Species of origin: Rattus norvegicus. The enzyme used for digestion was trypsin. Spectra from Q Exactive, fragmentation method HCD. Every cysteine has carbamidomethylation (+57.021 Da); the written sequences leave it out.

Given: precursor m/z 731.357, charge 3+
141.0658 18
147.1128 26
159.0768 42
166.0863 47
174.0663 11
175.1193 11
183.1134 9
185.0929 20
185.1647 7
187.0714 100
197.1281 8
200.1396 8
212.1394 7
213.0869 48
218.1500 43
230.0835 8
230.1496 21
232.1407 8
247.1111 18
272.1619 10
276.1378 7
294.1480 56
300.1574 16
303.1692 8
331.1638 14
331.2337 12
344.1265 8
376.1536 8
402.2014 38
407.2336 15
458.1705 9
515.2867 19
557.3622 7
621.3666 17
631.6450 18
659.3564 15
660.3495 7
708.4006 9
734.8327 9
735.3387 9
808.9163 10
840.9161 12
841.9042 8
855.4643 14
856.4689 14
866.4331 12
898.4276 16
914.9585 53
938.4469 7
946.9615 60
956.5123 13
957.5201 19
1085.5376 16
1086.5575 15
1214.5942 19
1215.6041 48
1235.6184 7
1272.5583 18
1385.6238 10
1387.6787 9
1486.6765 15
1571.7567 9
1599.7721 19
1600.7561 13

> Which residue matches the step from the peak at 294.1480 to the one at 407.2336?
The match is leucine or isoleucine (L/I): gap 113.0856, residue mass 113.0841.

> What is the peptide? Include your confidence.
GEIPDMNSILDRDDLTIM[+15.9949]K, 99%

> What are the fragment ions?
y1	147.1128
a2	159.0768
b2	187.0714
y2-CH4SO	230.1496
a3	272.1619
y2-H2O	276.1378
y2	294.1480
b3	300.1574
internal PDM	344.1265
y3	407.2336
internal PDMN	458.1705
y5-CH4SO	557.3622
y5	621.3666
y16+++	631.6450
y14-CH4SO++	808.9163
y14++	840.9161
y15-CH4SO++	866.4331
y15++	898.4276
y16-CH4SO++	914.9585
y16-NH3++	938.4469
y16++	946.9615
y10	1235.6184